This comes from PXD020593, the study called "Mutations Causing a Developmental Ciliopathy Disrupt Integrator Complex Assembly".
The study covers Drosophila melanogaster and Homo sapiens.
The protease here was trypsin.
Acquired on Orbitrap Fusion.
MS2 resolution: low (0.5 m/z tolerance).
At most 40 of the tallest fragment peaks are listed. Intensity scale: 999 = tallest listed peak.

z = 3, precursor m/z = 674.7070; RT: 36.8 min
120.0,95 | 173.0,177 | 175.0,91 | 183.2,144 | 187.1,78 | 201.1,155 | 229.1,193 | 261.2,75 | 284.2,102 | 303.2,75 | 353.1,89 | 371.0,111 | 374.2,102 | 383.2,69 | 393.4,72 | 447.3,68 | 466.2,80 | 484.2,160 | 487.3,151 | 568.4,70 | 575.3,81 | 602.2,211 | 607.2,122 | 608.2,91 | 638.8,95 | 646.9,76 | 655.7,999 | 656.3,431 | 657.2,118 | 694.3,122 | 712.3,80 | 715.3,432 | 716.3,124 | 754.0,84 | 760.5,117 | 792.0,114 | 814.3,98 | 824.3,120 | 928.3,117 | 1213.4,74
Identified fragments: 173.0 -> a2 | 175.0 -> y1 | 183.2 -> b2-H2O | 201.1 -> b2 | 229.1 -> y2-NH3 | 284.2 -> b3-H2O | 303.2 -> y3 | 371.0 -> b4-H2O | 374.2 -> y4 | 484.2 -> b5-H2O | 487.3 -> y5 | 602.2 -> y6 | 607.2 -> y12++ | 646.9 -> y13-H2O++ | 655.7 -> y13++ | 694.3 -> b7-H2O | 715.3 -> y7 | 716.3 -> y7 isotope | 814.3 -> y8 | 928.3 -> y9 | 1213.4 -> y12
Suggested sequence: SLTSLPLPPGMNVLDLAGAR
Reliability: secure, 99%
Elemental formula: C89H152N24O27S; Calculated monoisotopic mass: 2021.0979 Da; Precursor error: +0.6 ppm; Explained intensity: 65%; Protein match: Cyclin-dependent kinase 12 (Cdk12, Q9VP22); Protein positions: 687-706; Taxon: Drosophila melanogaster; Precursor neutral mass: 2021.099 Da; Residues the ladder does not order: S1-L2, T3-L7, P9-M11, G18-A19